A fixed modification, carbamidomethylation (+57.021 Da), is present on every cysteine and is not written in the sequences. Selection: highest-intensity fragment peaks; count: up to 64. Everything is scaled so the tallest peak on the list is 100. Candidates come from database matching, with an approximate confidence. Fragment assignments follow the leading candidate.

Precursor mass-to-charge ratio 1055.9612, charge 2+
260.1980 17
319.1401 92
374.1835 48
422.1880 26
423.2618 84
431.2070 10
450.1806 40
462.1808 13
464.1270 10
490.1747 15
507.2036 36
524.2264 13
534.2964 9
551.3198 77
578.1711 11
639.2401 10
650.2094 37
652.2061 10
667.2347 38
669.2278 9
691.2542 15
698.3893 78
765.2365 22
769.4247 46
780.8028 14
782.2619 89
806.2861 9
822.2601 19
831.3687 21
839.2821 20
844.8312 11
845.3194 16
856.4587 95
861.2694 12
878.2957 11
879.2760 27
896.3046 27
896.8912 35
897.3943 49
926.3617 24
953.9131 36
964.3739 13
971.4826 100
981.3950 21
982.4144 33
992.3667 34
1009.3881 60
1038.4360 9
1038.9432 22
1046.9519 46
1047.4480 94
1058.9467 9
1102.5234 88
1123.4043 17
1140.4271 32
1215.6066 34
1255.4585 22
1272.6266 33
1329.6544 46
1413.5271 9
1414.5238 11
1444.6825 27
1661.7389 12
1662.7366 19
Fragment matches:
ion	m/z
y2+	260.1980
y3+	423.2618
y4+	551.3198
y5+	698.3893
y6+	769.4247
y7+	856.4587
y8+	971.4826
y9+	1102.5234
y10+	1215.6066
y11+	1272.6266
y12+	1329.6544
y13+	1444.6825
y15+	1661.7389
y15++	831.3687
y16++	896.8912
y17++	953.9131
y18++	982.4144
b3+	319.1401
b4+	450.1806
b5+	507.2036
b6+	667.2347
b7+	782.2619
b8+	839.2821
b9+	896.3046
b10+	1009.3881
b11+	1140.4271
b12+	1255.4585
b14+	1413.5271
y4-NH3+	534.2964
b5-NH3+	490.1747
b6-NH3+	650.2094
b7-NH3+	765.2365
b8-NH3+	822.2601
b9-H2O+	878.2957
b9-NH3+	879.2760
b10-NH3+	992.3667
b11-NH3+	1123.4043
a4+	422.1880
a6+	639.2401
a10+	981.3950
parent-H2O++	1046.9519
parent-NH3++	1047.4480
internal-MGCD	464.1270
y16++ isotope	897.3943
b14+ isotope	1414.5238
y15+ isotope	1662.7366
Best candidate: FGNMGCDGGLMDSAFQYIK
Est. probability: 99%
Modifications: only the fixed ones
Chemical formula: C91H135N23O29S3
Precursor error: +5.7 ppm
Backbone bonds with an ion: 17 of 18
Precursor neutral mass: 2109.908 Da
Stretches of unproven order: I18-K19

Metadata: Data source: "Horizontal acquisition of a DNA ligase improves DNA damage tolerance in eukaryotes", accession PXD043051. Sample organism: Adineta vaga. Conditions of this sample: material: whole animal soluble protein extract. Peptides were produced with trypsin as the protease. MS instrument: timsTOF Pro.